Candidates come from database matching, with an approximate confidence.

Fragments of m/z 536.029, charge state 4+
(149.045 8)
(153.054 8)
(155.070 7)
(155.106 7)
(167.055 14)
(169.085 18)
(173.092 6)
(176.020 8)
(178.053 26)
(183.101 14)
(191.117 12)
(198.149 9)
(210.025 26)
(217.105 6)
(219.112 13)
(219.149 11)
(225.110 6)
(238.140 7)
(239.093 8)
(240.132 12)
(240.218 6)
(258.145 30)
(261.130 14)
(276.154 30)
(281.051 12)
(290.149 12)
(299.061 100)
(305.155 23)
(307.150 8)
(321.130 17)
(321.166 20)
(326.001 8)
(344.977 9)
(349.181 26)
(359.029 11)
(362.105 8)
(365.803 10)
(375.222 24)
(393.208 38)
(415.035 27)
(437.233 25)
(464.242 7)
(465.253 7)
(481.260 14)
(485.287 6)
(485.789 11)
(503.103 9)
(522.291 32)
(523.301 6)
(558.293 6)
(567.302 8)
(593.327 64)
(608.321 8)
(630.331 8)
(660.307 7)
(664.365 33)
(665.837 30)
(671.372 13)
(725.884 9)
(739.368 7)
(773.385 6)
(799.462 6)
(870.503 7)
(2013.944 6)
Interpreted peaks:
ion	m/z
y5	593.327
y6	664.365
y4	522.291
y2	276.154
b12^2+	665.837
y2-H2O	258.145
y3	375.222
b6	671.372
int FAA	290.149
b11^2+	608.321
b8	870.503
b13^2+	739.368
b7	799.462
b2	173.092
b9^2+	485.287
b5	558.293
Putative peptide: ATKEQLKAVMDDFAAFVEK
Match probability: 0.99
Molecular formula: C96H153N23O30S
Calculated mass: 2140.0874 Da
Intensity explained: 32%
Bonds covered: 13 of 18
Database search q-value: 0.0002
Source protein: Albumin (ALB, P02768)
Organism: Homo sapiens

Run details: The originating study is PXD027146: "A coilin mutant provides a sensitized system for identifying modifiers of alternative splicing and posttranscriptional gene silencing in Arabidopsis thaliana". The sample comes from Arabidopsis thaliana. The sample: strain: Col-0; material: seedlings; time: 2 weeks old. Peptides were produced with trypsin as the protease. Note that the data were acquired on Q Exactive with HCD fragmentation.